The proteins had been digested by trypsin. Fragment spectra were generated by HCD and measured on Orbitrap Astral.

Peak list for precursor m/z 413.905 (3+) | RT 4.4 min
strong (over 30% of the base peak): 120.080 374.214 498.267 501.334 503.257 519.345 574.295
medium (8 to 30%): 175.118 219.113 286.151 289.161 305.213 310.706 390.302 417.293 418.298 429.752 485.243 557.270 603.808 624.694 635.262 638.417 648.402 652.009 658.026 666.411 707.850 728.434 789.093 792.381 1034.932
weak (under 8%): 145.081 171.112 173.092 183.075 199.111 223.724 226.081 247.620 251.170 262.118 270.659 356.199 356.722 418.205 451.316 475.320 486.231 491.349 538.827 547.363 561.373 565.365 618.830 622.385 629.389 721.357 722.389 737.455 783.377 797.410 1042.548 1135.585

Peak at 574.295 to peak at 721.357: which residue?
The step is 147.062; phenylalanine (F) has residue mass 147.068 and matches it.

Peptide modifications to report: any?
Reportable modification: yes; a TMTpro tag on the N-terminus.

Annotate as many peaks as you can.
120.080: F immonium, 519.345: b2, 503.257: y4, 574.295: y5, 374.214: y3, 501.334: b2-H2O, 175.118: y1, 648.402: b3-H2O, 418.298: b1, 557.270: y5-NH3, 305.213: tag ion, 286.151: y2-NH3, 485.243: y4-H2O, 666.411: b3, 219.113: internal FA, 638.417: a3, 390.302: a1, 721.357: y6, 737.455: b4, 491.349: a2, 486.231: y4-NH3

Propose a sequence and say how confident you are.
(tmtpro)-LTFAEAQR (0.99)

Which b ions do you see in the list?
b1, b2, b3 and b4.

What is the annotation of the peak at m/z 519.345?
That peak, m/z 519.345, is b2: the first 2 residues (LT), charge 1+.